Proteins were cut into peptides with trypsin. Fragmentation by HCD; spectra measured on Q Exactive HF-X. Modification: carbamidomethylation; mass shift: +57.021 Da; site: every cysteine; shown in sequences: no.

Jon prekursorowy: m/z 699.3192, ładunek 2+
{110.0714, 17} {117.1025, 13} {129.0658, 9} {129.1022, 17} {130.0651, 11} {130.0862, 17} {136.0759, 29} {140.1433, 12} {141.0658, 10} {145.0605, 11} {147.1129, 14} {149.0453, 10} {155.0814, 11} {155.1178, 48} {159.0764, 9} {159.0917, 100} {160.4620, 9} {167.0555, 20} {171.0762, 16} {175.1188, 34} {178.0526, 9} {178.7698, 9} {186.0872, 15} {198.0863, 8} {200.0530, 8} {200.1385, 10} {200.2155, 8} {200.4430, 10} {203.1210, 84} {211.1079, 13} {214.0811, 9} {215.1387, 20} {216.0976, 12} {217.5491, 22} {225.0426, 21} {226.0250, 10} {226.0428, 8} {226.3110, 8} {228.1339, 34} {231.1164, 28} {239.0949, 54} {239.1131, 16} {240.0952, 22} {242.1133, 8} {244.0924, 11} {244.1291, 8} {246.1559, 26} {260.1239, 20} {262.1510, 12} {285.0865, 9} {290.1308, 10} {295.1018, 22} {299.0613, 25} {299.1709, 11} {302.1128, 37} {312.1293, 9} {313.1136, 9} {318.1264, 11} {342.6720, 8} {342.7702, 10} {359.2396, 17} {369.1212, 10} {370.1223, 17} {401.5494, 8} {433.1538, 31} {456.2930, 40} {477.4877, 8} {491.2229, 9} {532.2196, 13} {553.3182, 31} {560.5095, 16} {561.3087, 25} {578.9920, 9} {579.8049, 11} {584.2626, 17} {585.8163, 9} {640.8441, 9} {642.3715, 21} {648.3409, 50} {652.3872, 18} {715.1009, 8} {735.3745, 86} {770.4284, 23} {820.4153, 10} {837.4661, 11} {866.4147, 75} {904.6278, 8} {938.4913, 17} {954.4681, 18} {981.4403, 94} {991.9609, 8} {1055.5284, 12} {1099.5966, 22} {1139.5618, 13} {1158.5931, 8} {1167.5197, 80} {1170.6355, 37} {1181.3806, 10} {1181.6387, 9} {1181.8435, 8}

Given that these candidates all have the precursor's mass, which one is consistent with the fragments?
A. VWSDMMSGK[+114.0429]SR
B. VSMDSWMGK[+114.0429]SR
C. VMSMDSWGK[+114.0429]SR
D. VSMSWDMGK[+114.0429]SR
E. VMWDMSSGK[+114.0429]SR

E, that is, VMWDMSSGK[+114.0429]SR. b and y ions that find a matching peak: 4 for A, 3 for B, 6 for C, 3 for D and 12 for E.

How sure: very strong, 99%
Peak labels:
159.0917,immonium W
981.4403,y8+
735.3745,y6+
203.1210,a2+
1167.5197,y9+
866.4147,y7+
648.3409,y5+
175.1188,y1+
433.1538,internal MWD
231.1164,b2+
561.3087,y4+
584.2626,y9++
532.2196,b4+
262.1510,y2+
491.2229,y8++